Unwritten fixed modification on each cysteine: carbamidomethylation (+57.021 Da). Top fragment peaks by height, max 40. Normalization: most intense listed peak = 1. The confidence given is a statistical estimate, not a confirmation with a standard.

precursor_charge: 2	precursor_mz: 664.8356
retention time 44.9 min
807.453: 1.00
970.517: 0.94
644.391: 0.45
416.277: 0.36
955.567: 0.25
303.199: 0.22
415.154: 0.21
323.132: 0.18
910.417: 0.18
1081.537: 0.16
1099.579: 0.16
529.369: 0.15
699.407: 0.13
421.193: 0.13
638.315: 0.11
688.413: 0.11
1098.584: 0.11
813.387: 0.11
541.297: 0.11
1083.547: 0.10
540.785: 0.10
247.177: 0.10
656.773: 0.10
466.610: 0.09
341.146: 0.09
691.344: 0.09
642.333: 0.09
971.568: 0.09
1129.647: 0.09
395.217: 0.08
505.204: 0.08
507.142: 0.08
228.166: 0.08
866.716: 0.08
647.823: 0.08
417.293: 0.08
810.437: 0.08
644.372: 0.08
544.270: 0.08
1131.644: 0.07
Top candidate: ETQYYDILGVK (near certain)
PTMs: none
Calculated monoisotopic mass: 1327.6660 Da
Order not fixed by the main ion series: E1-T2, G9-K11
What each peak is: y3 = 303.20, b3-18 = 341.15, y5 = 529.37, y9-18^2+ = 540.79, y6 = 644.39, y7 = 807.45, y8 = 970.52, y9-17 = 1081.54, y9 = 1098.58

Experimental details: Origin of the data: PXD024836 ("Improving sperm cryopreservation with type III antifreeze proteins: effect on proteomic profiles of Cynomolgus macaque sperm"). Enzyme used for proteolysis: trypsin. Mass spectrometer: timsTOF Pro.